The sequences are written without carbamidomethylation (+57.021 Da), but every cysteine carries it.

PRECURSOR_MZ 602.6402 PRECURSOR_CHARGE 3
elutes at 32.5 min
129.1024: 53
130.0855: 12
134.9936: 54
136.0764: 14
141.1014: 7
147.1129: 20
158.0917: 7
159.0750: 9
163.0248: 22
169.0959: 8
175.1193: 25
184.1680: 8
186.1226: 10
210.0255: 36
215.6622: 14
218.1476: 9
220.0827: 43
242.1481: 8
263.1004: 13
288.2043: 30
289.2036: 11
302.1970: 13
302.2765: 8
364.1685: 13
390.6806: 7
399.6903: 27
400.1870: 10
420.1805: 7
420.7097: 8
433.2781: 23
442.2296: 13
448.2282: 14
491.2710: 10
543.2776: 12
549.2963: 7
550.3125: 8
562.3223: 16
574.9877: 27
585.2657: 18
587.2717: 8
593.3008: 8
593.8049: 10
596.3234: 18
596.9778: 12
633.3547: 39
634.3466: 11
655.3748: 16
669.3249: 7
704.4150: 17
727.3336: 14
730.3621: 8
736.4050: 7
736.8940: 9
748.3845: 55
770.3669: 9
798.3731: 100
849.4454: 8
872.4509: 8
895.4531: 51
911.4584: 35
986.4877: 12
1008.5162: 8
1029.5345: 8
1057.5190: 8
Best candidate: APARDGTEIFDAEGKTK (almost certain, 99%)
Modifications: none
Elemental formula: C77H124N22O28
Theoretical neutral mass: 1804.8955 Da
Precursor error: +1.8 ppm
Share of listed intensity explained: 43%
Bond coverage: 9 of 16
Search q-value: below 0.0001
Precursor neutral mass: 1804.899 Da
Stretches of unproven order: A1-P2, A3-T7, G14-T16
Fragment annotation: 798.3731 [b8], 748.3845 [y7], 129.1024 [y1-H2O], 895.4531 [y8], 633.3547 [y6], 911.4584 [b9], 399.6903 [b8++], 433.2781 [y4], 147.1129 [y1], 562.3223 [y5], 448.2282 [y8++], 130.0855 [y1-NH3], 730.3621 [y7-H2O], 587.2717 [b11++], 169.0959 [b2], 390.6806 [b8-H2O++], 141.1014 [a2], 669.3249 [b7]

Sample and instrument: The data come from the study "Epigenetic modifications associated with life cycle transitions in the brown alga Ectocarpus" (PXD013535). The analysed material came from Ectocarpus siliculosus. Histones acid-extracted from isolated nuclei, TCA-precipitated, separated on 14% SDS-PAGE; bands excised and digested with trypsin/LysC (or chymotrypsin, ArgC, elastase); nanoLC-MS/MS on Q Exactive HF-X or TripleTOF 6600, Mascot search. Conditions of this sample: strain: Ec32; material: histones from isolated nuclei; extract: acid-extracted histones, SDS-PAGE gel band, protease digest. The proteins were cleaved with trypsin. Recorded with HCD fragmentation (instrument: Q Exactive HF-X).